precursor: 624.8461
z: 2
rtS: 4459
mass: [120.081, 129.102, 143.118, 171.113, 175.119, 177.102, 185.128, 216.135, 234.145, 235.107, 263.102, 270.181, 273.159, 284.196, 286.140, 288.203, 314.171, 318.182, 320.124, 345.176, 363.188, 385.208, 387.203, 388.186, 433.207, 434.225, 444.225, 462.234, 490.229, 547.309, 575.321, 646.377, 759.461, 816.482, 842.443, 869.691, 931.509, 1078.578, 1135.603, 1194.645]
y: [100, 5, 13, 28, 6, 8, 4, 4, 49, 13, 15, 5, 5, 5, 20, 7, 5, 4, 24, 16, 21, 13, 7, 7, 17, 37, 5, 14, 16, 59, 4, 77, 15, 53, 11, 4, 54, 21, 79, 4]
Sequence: IGFDGIVLAESK
Posterior probability: 0.99
Mods: none; Monoisotopic mass: 1247.6762 Da; Error: +1.2 ppm; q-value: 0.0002; From protein: Phosphate ABC transporter substrate-binding protein (THSYN_05760, A0A2K8U645); Order not shown by the fragments: S11-K12
Labelled peaks: 234.145 y2, 363.188 y3, 434.225 y4, 547.309 y5, 646.377 y6, 759.461 y7, 816.482 y8, 931.509 y9, 1078.578 y10, 1135.603 y11, 171.113 b2, 318.182 b3, 433.207 b4, 490.229 b5, 129.102 y1-H2O, 216.135 y2-H2O, 345.176 y3-H2O, 143.118 a2, 462.234 a5, 185.128 int. LA, 235.107 int. FD-CO, 263.102 int. FD, 270.181 int. GIV, 284.196 int. VLA, 286.140 int. DGI, 314.171 int. LAE, 320.124 int. GFD, 385.208 int. DGIV, 120.081 Imm-F

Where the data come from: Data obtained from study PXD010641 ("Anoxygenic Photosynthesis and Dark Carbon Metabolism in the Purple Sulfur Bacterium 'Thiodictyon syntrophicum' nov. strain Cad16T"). Source species: Candidatus Thiodictyon syntrophicum str. Cad16. The sample: strain: Cad16T; genome: GCA_002813775.1; material: cells from in situ dialysis bag culture; medium: autotrophic Pfennig's medium II; setting: Lake Cadagno chemocline, in situ. Proteins were proteolysed with trypsin. Instrument: Q Exactive, HCD.